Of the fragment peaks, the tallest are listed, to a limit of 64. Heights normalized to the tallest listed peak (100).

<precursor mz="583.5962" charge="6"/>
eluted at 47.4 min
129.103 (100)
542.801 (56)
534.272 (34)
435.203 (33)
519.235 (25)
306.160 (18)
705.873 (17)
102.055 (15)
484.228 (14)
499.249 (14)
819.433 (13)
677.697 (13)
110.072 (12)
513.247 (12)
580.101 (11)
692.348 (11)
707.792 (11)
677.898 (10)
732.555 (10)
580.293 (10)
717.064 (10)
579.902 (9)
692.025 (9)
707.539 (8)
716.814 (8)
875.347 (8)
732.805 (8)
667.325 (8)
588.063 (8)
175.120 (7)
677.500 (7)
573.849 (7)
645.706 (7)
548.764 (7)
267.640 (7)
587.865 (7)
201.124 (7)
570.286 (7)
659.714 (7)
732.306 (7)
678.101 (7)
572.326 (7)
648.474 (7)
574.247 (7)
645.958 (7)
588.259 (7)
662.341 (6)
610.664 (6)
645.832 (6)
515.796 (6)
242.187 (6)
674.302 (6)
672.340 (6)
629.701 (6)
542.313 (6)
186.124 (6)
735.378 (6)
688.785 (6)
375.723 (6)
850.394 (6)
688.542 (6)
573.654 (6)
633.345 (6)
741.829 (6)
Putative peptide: IKETVVGKDDDDDDDHGDGHGGLKDDDVVEMR
Confidence: good
Mods: none
Elemental formula: C141H222N42O60S
Theoretical neutral mass: 3495.5332 Da
Mass error: +0.1 ppm
Bond coverage: 8 of 31
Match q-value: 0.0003
Neutral mass: 3495.534 Da
Residues the ladder does not order: I1-K2, E3-H16, G17-H20, G21-D27
Annotation: y4 at 534.272; y3 at 435.203; y2 at 306.160; Imm-E at 102.055; Imm-H at 110.072; y12²⁺ at 667.325; y1 at 175.120; y4²⁺ at 267.640; b2 at 242.187; y16²⁺ at 850.394; y5 at 633.345

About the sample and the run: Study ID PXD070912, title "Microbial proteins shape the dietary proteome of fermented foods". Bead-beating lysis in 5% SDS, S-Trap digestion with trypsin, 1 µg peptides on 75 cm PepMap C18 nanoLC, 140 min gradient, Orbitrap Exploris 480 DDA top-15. Sample conditions: material: tempeh; extract: SDS lysate, S-Trap tryptic peptides. Digestion enzyme: trypsin. Precursors were fragmented using HCD; instrument: Orbitrap Exploris 480.